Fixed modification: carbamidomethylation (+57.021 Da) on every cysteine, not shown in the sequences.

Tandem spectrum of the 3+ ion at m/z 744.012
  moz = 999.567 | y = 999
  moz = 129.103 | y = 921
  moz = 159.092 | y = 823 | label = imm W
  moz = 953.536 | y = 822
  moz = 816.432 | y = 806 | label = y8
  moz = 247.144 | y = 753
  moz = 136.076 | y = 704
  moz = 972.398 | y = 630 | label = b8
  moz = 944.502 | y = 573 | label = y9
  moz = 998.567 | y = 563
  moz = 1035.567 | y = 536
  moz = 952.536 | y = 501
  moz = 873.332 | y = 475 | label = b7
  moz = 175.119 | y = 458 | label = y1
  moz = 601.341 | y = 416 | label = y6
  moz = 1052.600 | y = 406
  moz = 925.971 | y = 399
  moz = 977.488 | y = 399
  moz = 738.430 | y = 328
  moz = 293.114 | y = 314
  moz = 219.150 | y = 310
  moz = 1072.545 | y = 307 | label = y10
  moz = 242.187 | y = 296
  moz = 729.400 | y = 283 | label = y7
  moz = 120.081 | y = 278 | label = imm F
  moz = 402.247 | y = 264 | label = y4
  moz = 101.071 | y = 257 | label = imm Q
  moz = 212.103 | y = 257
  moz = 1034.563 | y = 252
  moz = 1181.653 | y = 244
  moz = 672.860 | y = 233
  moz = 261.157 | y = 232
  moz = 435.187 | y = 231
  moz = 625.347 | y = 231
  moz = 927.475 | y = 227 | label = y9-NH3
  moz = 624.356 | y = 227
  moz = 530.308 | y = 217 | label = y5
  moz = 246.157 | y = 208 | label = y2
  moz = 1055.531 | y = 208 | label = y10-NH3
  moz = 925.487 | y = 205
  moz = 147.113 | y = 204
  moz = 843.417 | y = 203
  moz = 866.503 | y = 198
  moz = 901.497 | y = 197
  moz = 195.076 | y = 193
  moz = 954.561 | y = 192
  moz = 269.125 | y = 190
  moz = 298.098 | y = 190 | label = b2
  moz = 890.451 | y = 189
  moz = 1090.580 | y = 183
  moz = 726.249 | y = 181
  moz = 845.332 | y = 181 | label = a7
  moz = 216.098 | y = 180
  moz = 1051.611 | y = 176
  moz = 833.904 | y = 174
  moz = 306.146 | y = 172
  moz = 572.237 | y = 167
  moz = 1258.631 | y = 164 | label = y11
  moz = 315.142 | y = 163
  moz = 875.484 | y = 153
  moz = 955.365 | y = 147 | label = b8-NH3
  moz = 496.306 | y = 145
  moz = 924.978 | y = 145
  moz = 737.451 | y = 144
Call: CHQENGFVWQQSQAQGVAR - very strong
Mods: only the fixed ones | Chemical formula: C94H140N32O30S | Calculated mass: 2229.0134 Da | Matched intensity: 34% | Protein: ParB family protein (VC_A1114, Q9KKJ3) | Protein's organism: Vibrio cholerae
Looks chimeric with: AAYEVSQLQHAIR (2+), giving b3 306.146, b4 435.187, y5 624.356, y8 952.536

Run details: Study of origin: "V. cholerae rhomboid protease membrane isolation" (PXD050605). This one is from Vibrio cholerae O1 biovar El Tor str. N16961. Protein cleavage by trypsin. Analysis was carried out on Orbitrap Fusion Lumos.